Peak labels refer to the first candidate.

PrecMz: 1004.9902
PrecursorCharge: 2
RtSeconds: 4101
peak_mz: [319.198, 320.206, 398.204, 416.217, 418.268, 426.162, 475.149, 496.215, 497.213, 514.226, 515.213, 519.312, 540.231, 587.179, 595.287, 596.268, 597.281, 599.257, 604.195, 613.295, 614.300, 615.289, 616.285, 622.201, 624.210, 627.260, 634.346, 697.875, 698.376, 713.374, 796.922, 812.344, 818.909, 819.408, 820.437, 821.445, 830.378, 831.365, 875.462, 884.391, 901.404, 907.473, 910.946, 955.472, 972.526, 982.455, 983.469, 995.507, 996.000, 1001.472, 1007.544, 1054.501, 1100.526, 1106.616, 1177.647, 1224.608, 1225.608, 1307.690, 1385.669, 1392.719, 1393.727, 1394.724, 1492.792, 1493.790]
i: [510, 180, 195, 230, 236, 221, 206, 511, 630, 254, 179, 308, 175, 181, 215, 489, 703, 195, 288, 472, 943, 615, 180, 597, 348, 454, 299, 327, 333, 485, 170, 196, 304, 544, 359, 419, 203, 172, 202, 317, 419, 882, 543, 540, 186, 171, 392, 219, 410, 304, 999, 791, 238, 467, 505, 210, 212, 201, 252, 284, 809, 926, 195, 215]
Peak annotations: 713.374 [y6], 1054.501 [y9], 1224.608 [y11], 818.909 [y15²⁺], 910.946 [y17²⁺], 955.472 [b10], 819.408 [y15²⁺+i], 1225.608 [y11+i]
ID: TSPSPDSLGLPEDPC[Propionamide]LGPR
Reliability: 0.90
Competing matches: -
Chemical formula: C85H137N23O31S
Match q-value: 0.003

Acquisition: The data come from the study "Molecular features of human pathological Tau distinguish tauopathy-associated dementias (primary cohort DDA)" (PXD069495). Taxonomy: Homo sapiens. Conditions of this sample: material: cerebral cortex; clinical group: chronic traumatic encephalopathy; extract: sarkosyl-insoluble fraction. Proteolysis was carried out with trypsin. Instrument = timsTOF Pro.